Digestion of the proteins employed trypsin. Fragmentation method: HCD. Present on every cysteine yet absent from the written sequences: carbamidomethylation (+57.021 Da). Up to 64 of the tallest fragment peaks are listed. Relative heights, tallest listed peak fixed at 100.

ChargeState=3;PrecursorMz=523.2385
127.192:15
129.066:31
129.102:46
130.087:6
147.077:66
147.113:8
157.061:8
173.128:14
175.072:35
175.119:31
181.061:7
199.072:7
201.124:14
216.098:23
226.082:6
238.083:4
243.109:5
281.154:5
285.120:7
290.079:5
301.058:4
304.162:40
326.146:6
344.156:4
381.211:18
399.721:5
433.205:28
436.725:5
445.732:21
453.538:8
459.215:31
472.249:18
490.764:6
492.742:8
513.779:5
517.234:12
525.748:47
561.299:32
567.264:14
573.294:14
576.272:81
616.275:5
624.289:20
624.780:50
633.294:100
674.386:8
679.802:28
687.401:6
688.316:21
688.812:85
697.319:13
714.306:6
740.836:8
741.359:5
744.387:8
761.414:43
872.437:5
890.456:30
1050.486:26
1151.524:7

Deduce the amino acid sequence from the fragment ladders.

The precursor has m/z 523.2385 and charge 3+, which gives a neutral mass of 1566.694 Da.

Series: y; read from: C-terminus; start: water plus a proton (19.018):
y1 175.119: +156.101 = R
y2 304.162: +129.043 = E
y3 433.205: +129.043 = E
y4 561.299: +128.094 = K
y5 674.386: +113.087 = L/I
y6 761.414: +87.028 = S
y7 890.456: +129.042 = E
y8 1050.486: +160.030 = C(+57.02)
y9 1151.524: +101.038 = T
From the last y ion to the intact peptide (MH+): 416.18 = an unassigned stretch

Putting the steps together: <416.18>TCESLKEER. This is not a full sequence. L stands for leucine or isoleucine, which have the same mass.

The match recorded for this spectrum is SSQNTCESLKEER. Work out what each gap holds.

SSQN accounts for the 416.18 gap (calc. 416.166).
Calculated mass 1566.694 Da; observed 1566.694 Da.

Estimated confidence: confident
Peak assignments: 633.29 -> y10²⁺, 688.81 -> y11-NH3²⁺, 576.27 -> y9²⁺, 147.08 -> a2, 624.78 -> y10-NH3²⁺, 525.75 -> y8²⁺, 761.41 -> y6, 304.16 -> y2, 175.07 -> b2, 561.30 -> y4, 175.12 -> y1, 890.46 -> y7, 433.21 -> y3, 1050.49 -> y8, 216.10 -> int. SQ, 688.32 -> y11-H2O²⁺, 445.73 -> y7²⁺, 624.29 -> y10-H2O²⁺, 381.21 -> y6²⁺, 173.13 -> int. SL-CO, 201.12 -> int. SL, 567.26 -> y9-H2O²⁺, 697.32 -> y11²⁺, 517.23 -> parent-H2O³⁺, 157.06 -> b2-H2O, 674.39 -> y5, 740.84 -> y12²⁺, 744.39 -> y6-NH3, 285.12 -> b3-H2O, 1151.52 -> y9, 326.15 -> int. QNT-H2O, 872.44 -> y7-H2O, 290.08 -> int. CE, 436.73 -> y7-H2O²⁺, 281.15 -> y4²⁺, 243.11 -> int. QN, 344.16 -> int. QNT